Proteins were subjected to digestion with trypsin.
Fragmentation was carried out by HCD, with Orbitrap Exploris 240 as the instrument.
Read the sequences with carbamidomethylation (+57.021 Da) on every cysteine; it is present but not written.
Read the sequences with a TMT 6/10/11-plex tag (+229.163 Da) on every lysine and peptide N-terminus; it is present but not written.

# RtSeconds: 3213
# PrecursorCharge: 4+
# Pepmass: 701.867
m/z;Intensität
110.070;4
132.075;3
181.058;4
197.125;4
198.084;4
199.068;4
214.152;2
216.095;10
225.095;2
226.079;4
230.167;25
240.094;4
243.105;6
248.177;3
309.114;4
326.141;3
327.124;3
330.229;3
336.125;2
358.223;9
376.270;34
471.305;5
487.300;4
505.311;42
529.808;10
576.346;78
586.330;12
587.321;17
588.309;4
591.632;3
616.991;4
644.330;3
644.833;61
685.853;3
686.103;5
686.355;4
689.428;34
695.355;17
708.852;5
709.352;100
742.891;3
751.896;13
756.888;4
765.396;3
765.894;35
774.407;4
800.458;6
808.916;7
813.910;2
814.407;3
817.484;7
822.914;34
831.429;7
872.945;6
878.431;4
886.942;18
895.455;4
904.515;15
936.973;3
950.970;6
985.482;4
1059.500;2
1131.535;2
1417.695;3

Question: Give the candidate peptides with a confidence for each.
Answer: QLDDKDDEINQQSQLAEK (0.99)

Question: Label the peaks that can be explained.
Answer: 376.270 = y1; 505.311 = y2; 576.346 = y3; 689.428 = y4; 817.484 = y5; 904.515 = y6; 358.223 = b1; 471.305 = b2; 586.330 = b3; 529.808 = b5^2; 587.321 = b6^2; 644.833 = b7^2; 1417.695 = b8; 709.352 = b8^2; 765.894 = b9^2; 822.914 = b10^2; 886.942 = b11^2; 950.970 = b12^2; 487.300 = y2-H2O; 800.458 = y5-NH3; 756.888 = b9-H2O^2; 813.910 = b10-H2O^2; 814.407 = b10-NH3^2; 878.431 = b11-NH3^2; 985.482 = b13-H2O^2; 330.229 = a1; 198.084 = internal QS-H2O; 216.095 = internal QS; 243.105 = internal NQ; 588.309 = internal DDK; 230.167 = cleaved tag